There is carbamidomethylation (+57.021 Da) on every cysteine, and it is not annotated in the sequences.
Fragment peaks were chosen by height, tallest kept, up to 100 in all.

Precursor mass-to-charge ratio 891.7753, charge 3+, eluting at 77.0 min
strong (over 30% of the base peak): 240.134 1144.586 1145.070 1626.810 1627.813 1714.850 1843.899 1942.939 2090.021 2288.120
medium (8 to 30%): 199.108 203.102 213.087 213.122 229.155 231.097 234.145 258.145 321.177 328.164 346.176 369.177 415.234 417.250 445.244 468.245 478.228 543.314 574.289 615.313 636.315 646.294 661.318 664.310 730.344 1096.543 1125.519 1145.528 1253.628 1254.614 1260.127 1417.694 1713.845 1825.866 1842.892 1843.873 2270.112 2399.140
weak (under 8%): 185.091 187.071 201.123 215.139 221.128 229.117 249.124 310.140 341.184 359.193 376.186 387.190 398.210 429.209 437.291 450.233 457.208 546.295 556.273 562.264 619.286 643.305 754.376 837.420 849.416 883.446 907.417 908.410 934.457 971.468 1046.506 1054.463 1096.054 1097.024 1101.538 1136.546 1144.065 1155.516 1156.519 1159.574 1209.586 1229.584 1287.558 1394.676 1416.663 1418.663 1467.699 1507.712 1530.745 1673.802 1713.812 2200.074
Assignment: GVTEPTFVESPLYKD[Dehydrated]QGIDFFSSK [medium, 80%]
Measured neutral mass: 2672.304 Da
Peaks accounted for:
234.145	y2
240.134	b3-H2O
258.145	b3
321.177	y3
328.164	int. PTF-H2O
346.176	int. PTF
359.193	a4
369.177	b4-H2O
376.186	int. FVE
387.190	b4
445.244	int. PTFV
450.233	y4-H2O
468.245	y4
574.289	int. PTFVE
615.313	y5
661.318	int. PTFVES
730.344	y6
1125.519	y10
1144.065	y20++
1626.810	y14
1627.813	b15-H2O
1713.845	y15
1714.850	y15 isotope
1825.866	y16-NH3
1842.892	y16
2270.112	y20-NH3
2399.140	y21-NH3

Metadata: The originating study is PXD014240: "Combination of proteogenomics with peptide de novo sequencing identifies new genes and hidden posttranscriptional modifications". The sample was obtained from Sordaria macrospora. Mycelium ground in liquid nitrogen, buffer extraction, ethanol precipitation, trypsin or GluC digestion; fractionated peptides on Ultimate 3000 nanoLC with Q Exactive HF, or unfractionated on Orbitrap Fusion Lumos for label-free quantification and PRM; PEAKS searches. Sample details: strain: R19027 (wild type); genotype: wild type; genome: PRJNA391581; material: mycelium; time: 7 days; medium: BMM liquid medium; method: trypsin digestion, pH 8. The peptides result from digestion with trypsin.